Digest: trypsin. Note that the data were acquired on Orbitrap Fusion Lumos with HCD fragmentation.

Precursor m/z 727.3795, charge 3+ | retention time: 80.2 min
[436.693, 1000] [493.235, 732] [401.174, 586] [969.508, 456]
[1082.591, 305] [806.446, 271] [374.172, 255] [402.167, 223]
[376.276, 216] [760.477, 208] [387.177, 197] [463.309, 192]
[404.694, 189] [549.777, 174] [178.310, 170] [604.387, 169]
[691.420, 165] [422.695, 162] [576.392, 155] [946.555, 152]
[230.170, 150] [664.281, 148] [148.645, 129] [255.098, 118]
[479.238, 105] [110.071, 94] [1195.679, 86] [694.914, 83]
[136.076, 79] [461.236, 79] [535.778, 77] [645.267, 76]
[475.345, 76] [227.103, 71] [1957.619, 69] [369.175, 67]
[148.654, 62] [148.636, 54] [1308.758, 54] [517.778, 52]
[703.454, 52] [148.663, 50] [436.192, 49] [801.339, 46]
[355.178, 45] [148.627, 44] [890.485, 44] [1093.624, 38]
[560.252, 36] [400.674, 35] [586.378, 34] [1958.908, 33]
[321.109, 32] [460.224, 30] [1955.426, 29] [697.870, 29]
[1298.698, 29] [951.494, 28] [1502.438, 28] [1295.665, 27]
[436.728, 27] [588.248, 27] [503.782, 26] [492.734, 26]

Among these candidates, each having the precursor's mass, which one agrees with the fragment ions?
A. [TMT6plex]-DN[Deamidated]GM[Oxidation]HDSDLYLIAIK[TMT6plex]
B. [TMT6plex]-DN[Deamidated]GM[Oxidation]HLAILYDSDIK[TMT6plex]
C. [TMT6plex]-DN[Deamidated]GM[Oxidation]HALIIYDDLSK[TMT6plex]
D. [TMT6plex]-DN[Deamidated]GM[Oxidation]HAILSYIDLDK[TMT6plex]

(C)

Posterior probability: 0.90
Assigned peaks: Imm-H 110.071; Imm-Y 136.076; tag ion 230.170; y1 376.276; b5^2+ 401.174; b6^2+ 436.693; b2 460.224; y2 463.309; b7^2+ 493.235; b8^2+ 549.777; y3 576.392; b4 664.281; y4 691.420; b5 801.339; y5 806.446; y6-H2O 951.494; y6 969.508; y7 1082.591; y8 1195.679; y9 1308.758